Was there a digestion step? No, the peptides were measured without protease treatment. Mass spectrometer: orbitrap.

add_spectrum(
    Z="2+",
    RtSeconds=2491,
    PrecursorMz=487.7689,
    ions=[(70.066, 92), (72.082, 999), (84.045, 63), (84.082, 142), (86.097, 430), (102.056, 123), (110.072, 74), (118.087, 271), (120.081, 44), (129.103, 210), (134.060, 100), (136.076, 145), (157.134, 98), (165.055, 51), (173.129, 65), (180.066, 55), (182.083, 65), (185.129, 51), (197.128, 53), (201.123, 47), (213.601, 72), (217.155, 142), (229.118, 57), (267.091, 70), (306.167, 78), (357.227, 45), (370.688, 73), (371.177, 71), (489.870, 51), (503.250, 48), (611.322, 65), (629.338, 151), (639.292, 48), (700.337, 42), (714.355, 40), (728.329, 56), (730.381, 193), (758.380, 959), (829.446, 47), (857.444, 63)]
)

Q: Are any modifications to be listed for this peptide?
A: The answer is no.

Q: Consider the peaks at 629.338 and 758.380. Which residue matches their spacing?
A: The residue mass of glutamate (E) is 129.043, which matches the gap of 129.042.

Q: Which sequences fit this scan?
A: SLRNGTEVV
Match confidence: confident, 99%

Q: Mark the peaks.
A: {"imm V": 72.082, "imm E-H2O": 84.045, "imm L/I": 86.097, "imm E": 102.056, "y1": 118.087, "a2": 173.129, "b2": 201.123, "y2": 217.155, "internal-EV": 229.118, "b6-H2O(2+)": 306.167, "b3": 357.227, "b7-H2O(2+)": 370.688, "b7-NH3(2+)": 371.177, "b6-H2O": 611.322, "b6": 629.338, "a7": 730.381, "b7": 758.380, "b8": 857.444}

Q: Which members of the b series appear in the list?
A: b2, b3, b6, b7 and b8.